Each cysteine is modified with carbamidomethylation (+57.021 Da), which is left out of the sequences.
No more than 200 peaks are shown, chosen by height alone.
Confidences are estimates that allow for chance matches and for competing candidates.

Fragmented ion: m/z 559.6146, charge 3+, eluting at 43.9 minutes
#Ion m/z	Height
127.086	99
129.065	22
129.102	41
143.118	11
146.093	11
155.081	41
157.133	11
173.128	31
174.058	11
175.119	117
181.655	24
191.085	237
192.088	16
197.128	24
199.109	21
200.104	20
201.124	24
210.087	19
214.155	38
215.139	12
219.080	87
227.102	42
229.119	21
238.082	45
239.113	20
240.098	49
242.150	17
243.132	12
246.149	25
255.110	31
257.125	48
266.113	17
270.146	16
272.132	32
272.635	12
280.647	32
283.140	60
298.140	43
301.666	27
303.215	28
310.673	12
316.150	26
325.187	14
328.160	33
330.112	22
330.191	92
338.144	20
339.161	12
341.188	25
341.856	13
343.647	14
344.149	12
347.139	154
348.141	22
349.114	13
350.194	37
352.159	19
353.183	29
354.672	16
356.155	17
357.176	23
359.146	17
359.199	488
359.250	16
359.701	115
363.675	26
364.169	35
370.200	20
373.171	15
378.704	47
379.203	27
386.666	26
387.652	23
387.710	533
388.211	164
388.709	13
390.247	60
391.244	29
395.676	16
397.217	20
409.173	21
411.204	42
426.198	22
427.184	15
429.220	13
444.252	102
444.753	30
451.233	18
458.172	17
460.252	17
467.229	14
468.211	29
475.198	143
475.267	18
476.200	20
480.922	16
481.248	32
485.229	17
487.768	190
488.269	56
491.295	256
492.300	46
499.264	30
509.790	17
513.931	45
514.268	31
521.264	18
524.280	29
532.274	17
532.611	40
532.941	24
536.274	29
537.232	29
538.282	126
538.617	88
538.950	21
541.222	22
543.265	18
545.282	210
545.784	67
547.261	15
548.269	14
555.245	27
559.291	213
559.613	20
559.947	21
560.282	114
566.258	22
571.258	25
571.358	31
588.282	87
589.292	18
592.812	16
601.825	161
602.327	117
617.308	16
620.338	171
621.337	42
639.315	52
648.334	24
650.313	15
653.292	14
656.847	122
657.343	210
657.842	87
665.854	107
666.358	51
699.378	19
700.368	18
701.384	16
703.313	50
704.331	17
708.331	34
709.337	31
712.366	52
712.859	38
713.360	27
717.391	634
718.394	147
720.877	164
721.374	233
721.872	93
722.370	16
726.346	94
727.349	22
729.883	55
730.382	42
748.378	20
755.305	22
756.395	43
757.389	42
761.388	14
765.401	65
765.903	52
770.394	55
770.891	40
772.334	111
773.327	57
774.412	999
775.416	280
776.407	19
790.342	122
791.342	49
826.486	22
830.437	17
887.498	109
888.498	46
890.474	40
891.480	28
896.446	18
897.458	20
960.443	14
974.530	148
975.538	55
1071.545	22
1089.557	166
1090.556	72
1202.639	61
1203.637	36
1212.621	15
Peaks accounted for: y_7 (774.412), y_6 (717.391), y_7++ (387.710), y_6++ (359.199), y_7 M+1 (775.416), y_4 (491.295), a_2 (191.085), y_13-NH3++ (721.374), y_12-NH3++ (657.343), y_10++ (545.282), y_9++ (487.768), y_5 (620.338), y_10 (1089.557), y_13-H2O++ (720.877), y_7++ M+1 (388.211), y_11++ (601.825), b_3 (347.139), y_9 (974.530), y_6 M+1 (718.394), b_4 (475.198), precursor-CH4SO+++ (538.282), y_12-H2O++ (656.847), b_7 (790.342), y_11++ M+1 (602.327), y_1 (175.119), y_6++ M+1 (359.701), b_7-H2O (772.334), y_8 (887.498), y_12++ (665.854), y_8++ (444.252), b_7-CH4SO (726.346), y_13-NH3++ M+1 (721.872), precursor-CH4SO+++ M+1 (538.617), y_12-NH3++ M+1 (657.842), b_2 (219.080), b_5 (588.282), y_10 M+1 (1090.556), y_10++ M+1 (545.784), y_14++ (765.401), y_11 (1202.639), b_3-CH4SO (283.140), y_3 (390.247), y_9++ M+1 (488.269), y_9 M+1 (975.538), y_13++ (729.883), y_14++ M+1 (765.903), b_6-CH4SO (639.315), y_12++ M+1 (666.358), b_6 (703.313), b_7 M+1 (791.342), internal-QQ (257.125), y_7-H2O++ (378.704), y_4 M+1 (492.300), y_8 M+1 (888.498), y_7-H2O (756.395), internal-IDS-H2O (298.140), y_5 M+1 (621.337), y_7-NH3 (757.389), y_13++ M+1 (730.382), internal-PE (227.102), b_2-CH4SO (155.081), internal-QI-CO (214.155), y_6-H2O++ (350.194), y_11 M+1 (1203.637), internal-AQQ (328.160), internal-SL-CO (173.128), y_8++ M+1 (444.753), y_10-H2O++ (536.274), b_5-CH4SO (524.280), y_2 (303.215), y_7-H2O++ M+1 (379.203), y_5-H2O++ (301.666), internal-IDS (316.150), y_4++ (246.149), b_5-NH3 (571.258), internal-SL (201.124), internal-QID (357.176), b_7-CH4SO M+1 (727.349), b_3-NH3 (330.112), b_3 M+1 (348.141), y_10-H2O (1071.545), internal-ID (229.119), precursor-CH4SO+++ M+2 (538.950), precursor+++ M+1 (559.947), internal-PE-CO (199.109), internal-AQ (200.104), precursor+++ (559.613), b_4 M+1 (476.200), y_6-H2O (699.378), b_9-CH4SO (896.446), y_6-NH3 (700.368), internal-QI (242.150), b_4-NH3 (458.172), a_2 M+1 (192.088), y_13-NH3++ M+2 (722.370), internal-DSLG (373.171), b_9 (960.443), y_7++ M+2 (388.709), y_5++ (310.673)
Top hit: M[Oxidation]AQQIDSLGPETSKR
Confidence: 0.99
Modifications: oxidation on M1 | Explained intensity: 78% | Cleavages seen: 14 of 14 | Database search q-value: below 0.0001 | From protein: Polyribonucleotide nucleotidyltransferase (pnp, P9WI57) | Taxon: Mycobacterium tuberculosis

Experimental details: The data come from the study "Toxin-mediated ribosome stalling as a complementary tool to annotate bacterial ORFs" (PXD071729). Sample origin: Mycobacterium tuberculosis H37Rv. Protein digestion was performed with trypsin. Mass spectrometer: Orbitrap Eclipse.